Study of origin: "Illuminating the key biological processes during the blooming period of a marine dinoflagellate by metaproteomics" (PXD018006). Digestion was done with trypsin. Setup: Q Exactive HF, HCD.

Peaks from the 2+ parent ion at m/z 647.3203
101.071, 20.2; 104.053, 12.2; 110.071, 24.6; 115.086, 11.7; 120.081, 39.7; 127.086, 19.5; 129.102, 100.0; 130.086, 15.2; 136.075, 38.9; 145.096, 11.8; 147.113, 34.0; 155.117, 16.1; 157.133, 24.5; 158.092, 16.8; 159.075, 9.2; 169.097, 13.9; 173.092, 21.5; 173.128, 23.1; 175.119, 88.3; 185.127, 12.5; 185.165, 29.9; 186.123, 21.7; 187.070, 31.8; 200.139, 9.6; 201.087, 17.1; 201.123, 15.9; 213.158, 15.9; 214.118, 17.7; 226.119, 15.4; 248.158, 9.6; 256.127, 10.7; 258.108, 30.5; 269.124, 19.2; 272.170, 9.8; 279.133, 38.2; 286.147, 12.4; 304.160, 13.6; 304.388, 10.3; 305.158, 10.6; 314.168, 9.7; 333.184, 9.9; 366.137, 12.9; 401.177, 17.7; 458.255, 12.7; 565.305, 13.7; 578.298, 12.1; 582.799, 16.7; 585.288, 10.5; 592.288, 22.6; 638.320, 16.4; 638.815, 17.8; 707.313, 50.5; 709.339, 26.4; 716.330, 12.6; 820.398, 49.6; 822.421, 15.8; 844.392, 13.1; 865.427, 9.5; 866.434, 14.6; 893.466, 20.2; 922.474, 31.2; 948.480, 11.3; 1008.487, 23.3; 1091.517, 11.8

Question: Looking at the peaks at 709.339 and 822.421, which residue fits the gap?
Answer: Taking the difference yields 113.082, in agreement with leucine or isoleucine (L/I), residue mass 113.084.

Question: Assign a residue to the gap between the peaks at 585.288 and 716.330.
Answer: The peaks are 131.042 apart, matching methionine (M) with residue mass 131.040.

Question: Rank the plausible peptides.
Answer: ERDAIMQQFR [confident]

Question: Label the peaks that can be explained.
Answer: 101.071 = Imm-Q | 104.053 = Imm-M | 120.081 = Imm-F | 158.092 = y1-NH3 | 175.119 = y1 | 269.124 = b2-NH3 | 286.147 = b2 | 305.158 = y2-NH3 | 401.177 = b3 | 578.298 = y4 | 582.799 = y9++ | 585.288 = b5 | 638.320 = parent-H2O++ | 638.815 = parent-NH3++ | 709.339 = y5 | 716.330 = b6 | 822.421 = y6 | 844.392 = b7 | 893.466 = y7 | 1008.487 = y8

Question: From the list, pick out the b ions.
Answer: b2, b3, b5, b6 and b7.

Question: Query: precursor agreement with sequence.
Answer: We calculate m/z 647.3221, so the error is -2.7 ppm.

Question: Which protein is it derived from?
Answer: RNA helicase (PCOR1329_LOCUS12242, A0ABN9QKQ3, Prorocentrum cordatum), residues 193 to 202; the same sequence is also encoded elsewhere (other genes: 1).

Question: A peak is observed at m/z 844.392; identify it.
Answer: The annotation at m/z 844.392 is b7, which stands for the first 7 residues (ERDAIMQ), charge 1+.